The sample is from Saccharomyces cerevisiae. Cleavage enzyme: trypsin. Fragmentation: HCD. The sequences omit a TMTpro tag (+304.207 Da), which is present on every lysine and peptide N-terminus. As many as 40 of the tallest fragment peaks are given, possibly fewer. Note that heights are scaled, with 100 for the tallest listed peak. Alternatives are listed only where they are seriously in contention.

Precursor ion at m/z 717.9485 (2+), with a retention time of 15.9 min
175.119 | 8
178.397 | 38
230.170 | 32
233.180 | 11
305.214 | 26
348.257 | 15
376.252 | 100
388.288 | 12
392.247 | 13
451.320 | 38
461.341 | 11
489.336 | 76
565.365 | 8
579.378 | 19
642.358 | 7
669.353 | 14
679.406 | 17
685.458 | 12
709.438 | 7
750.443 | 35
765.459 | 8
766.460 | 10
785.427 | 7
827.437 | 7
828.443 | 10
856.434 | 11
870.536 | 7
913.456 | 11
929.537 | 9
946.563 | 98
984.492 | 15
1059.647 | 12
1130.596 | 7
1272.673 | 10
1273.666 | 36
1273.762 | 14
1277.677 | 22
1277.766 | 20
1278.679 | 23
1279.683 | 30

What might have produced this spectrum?
AIPVANNK
Probability: 99%

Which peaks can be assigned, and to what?
tag ion = 305.214, a1 = 348.257, b1 = 376.252, y1 = 451.320, a2 = 461.341, b2 = 489.336, y2 = 565.365, y3 = 679.406, b4 = 685.458, prec-NH3²⁺ = 709.438, y4 = 750.443, b6 = 870.536, y6-NH3 = 929.537, y6 = 946.563, y7 = 1059.647

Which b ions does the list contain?
b1, b2, b4 and b6.

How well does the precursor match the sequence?
Calculation gives m/z 717.9498, hence an error of -1.9 ppm.

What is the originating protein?
Protein YGP1 (YGP1, P38616), residues 164 to 171.